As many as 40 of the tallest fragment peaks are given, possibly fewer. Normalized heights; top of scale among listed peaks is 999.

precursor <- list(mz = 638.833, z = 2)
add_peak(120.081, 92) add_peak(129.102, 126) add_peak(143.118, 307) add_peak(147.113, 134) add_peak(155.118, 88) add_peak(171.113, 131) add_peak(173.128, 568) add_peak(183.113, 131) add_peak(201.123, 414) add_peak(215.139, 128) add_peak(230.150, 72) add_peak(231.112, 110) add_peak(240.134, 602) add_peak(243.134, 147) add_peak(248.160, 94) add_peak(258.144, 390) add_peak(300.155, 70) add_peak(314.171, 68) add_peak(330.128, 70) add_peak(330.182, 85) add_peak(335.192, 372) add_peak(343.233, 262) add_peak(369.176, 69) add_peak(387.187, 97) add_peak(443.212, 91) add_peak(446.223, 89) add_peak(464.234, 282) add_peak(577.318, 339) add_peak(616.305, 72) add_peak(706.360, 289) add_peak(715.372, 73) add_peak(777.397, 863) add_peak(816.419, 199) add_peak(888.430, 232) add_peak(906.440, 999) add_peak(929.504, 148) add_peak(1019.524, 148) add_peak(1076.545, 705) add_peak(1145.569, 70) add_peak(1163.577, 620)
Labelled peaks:
mz,ion
147.113,y1 +K
248.160,y2 +T
335.192,y3 +S
464.234,y4 +E
577.318,y5 +L
706.360,y6 +E
777.397,y7 +A
906.440,y8 +E
1019.524,y9 +L
1076.545,y10 +G
1163.577,y11 +S
201.123,b2 +LS
258.144,b3 +G
129.102,y1-H2O
446.223,y4-H2O
888.430,y8-H2O
1145.569,y11-H2O
183.113,b2-H2O
240.134,b3-H2O
173.128,a2
230.150,a3
143.118,int(GL-CO)
171.113,int(GL)
215.139,int(LE-CO)
243.134,int(LE)
300.155,int(GLE)
314.171,int(LEA)
330.128,int(EAE)
387.187,int(SGLE)
443.212,int(LEAE)
Candidate sequences:
1) LSGLEAELESTK - 99%
Elemental formula: C54H93N13O22
Calculated monoisotopic mass: 1275.6558 Da
Share of listed intensity explained: 88%
Bonds covered: 11 of 11
Observed mass: 1275.651 Da
Residues whose order the peaks leave open: none

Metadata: Sample species: Marchantia polymorpha. Protease used: trypsin. Spectra were recorded on Orbitrap Exploris 480 using HCD fragmentation.